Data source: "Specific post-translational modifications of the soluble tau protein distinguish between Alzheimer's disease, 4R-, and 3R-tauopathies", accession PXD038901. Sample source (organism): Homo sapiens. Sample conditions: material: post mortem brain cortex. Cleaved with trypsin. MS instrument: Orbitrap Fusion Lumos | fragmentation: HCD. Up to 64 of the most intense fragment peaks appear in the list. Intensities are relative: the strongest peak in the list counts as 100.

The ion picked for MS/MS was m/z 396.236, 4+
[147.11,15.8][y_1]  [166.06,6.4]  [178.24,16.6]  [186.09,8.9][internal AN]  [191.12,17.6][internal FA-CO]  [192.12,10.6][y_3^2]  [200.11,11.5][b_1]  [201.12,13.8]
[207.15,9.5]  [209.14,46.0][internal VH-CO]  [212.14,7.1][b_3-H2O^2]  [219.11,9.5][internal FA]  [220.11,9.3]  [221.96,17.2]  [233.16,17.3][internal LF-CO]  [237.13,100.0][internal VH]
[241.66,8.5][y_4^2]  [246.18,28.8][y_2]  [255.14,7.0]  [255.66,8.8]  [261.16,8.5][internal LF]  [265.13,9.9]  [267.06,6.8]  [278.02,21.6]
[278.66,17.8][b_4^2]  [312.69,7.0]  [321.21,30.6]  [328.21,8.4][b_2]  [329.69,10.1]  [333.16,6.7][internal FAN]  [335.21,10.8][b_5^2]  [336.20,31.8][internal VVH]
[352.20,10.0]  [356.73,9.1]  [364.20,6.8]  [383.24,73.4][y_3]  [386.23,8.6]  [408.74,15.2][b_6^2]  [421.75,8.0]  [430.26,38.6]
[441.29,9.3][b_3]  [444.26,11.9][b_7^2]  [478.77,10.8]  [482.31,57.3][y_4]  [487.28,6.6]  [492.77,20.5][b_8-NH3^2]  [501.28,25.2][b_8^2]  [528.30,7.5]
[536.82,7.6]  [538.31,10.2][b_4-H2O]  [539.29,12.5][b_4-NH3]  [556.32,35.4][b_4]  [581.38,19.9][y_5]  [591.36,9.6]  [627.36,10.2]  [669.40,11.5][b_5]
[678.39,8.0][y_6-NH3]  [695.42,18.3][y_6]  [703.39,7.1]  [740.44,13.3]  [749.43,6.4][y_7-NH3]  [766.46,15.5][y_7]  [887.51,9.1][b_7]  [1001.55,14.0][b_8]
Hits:
#1 (carb)-RKLDLFANVVHVK - 85%
#2 another sequence or form - 15%
Modified residues: carbamylation on the N-terminus
Theoretical neutral mass: 1580.9151 Da
Intensity explained: 69%
Bonds covered: 12 of 12